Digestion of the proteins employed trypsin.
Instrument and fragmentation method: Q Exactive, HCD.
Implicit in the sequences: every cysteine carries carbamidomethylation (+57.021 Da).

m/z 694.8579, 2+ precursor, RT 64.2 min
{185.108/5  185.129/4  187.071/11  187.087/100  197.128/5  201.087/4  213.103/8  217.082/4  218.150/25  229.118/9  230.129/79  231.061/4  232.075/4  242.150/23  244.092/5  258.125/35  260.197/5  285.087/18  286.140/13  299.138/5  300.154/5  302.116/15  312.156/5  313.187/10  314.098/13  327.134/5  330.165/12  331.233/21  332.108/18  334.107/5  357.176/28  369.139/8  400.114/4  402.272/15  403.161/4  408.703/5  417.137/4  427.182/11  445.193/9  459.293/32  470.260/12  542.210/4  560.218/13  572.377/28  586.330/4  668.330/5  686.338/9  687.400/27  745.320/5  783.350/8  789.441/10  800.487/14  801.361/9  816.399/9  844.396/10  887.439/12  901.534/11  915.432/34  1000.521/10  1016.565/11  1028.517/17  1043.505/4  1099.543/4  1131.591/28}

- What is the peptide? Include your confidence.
  - AWDDTIDLGALAK (0.99)

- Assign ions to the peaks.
  218.150 y2 | 331.233 y3 | 402.272 y4 | 459.293 y5 | 572.377 y6 | 687.400 y7 | 800.487 y8 | 901.534 y9 | 1016.565 y10 | 1131.591 y11 | 258.125 b2 | 230.129 a2 | 686.338 p-17(2+) | 242.150 internal LGA | 286.140 internal DLG | 312.156 internal DTI-18 | 313.187 internal GALA | 314.098 internal DDT-18 | 330.165 internal DTI | 332.108 internal DDT | 357.176 internal DLGA | 445.193 internal DDTI

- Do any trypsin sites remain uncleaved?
  Count: 0.

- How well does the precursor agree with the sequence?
  Theoretical m/z 694.8564; mass error +2.1 ppm.